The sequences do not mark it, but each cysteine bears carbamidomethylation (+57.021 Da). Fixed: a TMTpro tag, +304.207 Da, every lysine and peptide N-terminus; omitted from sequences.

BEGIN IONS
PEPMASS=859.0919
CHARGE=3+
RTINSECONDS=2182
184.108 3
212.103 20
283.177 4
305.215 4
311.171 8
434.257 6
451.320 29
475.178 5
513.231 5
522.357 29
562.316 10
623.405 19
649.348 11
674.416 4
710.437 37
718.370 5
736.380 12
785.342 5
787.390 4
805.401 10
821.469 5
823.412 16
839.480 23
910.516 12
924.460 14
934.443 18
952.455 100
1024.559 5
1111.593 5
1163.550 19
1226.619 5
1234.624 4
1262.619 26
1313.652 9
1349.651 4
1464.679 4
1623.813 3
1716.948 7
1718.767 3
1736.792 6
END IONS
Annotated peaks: {"184.11": "internal PN-CO", "212.10": "internal PN", "305.22": "cleaved tag", "311.17": "internal PNV", "434.26": "b(1)", "451.32": "y(1)", "513.23": "internal PNVSD", "522.36": "y(2)", "562.32": "b(3)", "623.41": "y(3)", "649.35": "b(4)", "710.44": "y(4)", "718.37": "b(5)-H2O", "736.38": "b(5)", "805.40": "b(6)-H2O", "821.47": "y(5)-H2O", "823.41": "b(6)", "839.48": "y(5)", "910.52": "y(6)", "924.46": "a(7)", "934.44": "b(7)-H2O", "952.46": "b(7)", "1024.56": "y(7)", "1111.59": "y(8)", "1163.55": "b(9)", "1226.62": "y(9)", "1234.62": "a(10)", "1262.62": "b(10)", "1313.65": "y(10)", "1349.65": "b(11)", "1464.68": "b(12)", "1623.81": "y(13)", "1718.77": "b(15)-H2O", "1736.79": "b(15)"}
Putative peptide: EGASSSEPNVSDSNAESTAK, 99%
Explained intensity: 95%
Protein's organism: Rattus norvegicus
Measured neutral mass: 2574.254 Da
Order not fixed by the main ion series: G2-A3, P8-N9

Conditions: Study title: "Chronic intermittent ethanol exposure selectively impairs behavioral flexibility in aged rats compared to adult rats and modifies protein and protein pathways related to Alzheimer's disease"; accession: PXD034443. Species sampled: Rattus norvegicus. Protease for the digest: trypsin. The instrument used was Q Exactive HF.